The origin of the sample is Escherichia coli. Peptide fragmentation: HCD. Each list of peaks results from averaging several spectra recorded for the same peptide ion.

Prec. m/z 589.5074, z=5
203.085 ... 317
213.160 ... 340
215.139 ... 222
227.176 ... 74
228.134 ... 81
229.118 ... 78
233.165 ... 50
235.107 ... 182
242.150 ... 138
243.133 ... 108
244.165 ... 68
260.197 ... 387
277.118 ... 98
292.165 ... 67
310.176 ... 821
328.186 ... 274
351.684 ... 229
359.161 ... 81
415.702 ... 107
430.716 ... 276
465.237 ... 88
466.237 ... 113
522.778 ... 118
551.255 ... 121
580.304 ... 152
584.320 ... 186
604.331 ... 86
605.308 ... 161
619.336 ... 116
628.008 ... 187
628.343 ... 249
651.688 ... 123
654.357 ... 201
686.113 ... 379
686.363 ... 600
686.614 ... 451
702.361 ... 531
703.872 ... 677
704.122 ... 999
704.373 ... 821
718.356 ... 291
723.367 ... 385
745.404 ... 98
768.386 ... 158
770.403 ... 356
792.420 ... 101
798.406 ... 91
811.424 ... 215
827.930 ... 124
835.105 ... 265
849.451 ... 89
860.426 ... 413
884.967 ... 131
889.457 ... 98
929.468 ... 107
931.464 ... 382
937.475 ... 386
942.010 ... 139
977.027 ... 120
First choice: MAASRPYAETMRKVIGHLAHGNLEYK
How sure: 60%
Not ruled out: something else, 40%
Fragment assignments:
203.085: b2
292.165: y2-H2O
310.176: y2
415.702: b8-H2O++
430.716: y7++
466.237: y8++
522.778: y9++
723.367: y6
860.426: y7
931.464: y8